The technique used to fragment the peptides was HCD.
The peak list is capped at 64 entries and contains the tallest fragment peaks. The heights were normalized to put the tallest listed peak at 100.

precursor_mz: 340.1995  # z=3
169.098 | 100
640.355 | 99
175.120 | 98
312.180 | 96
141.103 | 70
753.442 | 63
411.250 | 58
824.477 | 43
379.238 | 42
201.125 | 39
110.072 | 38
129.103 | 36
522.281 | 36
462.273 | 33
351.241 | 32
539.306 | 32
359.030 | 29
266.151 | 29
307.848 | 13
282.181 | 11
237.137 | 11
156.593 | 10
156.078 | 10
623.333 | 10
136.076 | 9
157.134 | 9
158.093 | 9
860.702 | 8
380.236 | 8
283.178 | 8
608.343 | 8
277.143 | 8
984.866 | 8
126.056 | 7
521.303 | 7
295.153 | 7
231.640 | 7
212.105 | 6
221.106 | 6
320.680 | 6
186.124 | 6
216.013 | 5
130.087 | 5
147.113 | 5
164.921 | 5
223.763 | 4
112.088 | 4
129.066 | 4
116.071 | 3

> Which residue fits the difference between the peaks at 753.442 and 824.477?
Delta = 71.035; match: alanine (A) (residue mass 71.037).

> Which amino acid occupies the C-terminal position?
It is arginine (R).

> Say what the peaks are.
175.12: y1 +R, 312.18: y2 +H, 156.59: y2^2, 411.25: y3 +V, 539.31: y4 +Q, 640.36: y5 +T, 320.68: y5^2, 753.44: y6 +I, 824.48: y7 +A, 307.85: y8^3 +P, 266.15: b3 +PPA, 379.24: b4 +I, 608.34: b6 +TQ, 158.09: y1-NH3, 295.15: y2-NH3, 522.28: y4-NH3, 623.33: y5-NH3, 462.27: b5-H2O, 351.24: a4, 141.10: internal-PA-CO, 169.10: internal-PA, 237.14: internal-VH, 282.18: internal-PAI, 110.07: imm(H), 112.09: imm(R-NH3)

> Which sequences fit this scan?
PPAITQVHR
Certainty: confident, 99%
Other candidates: -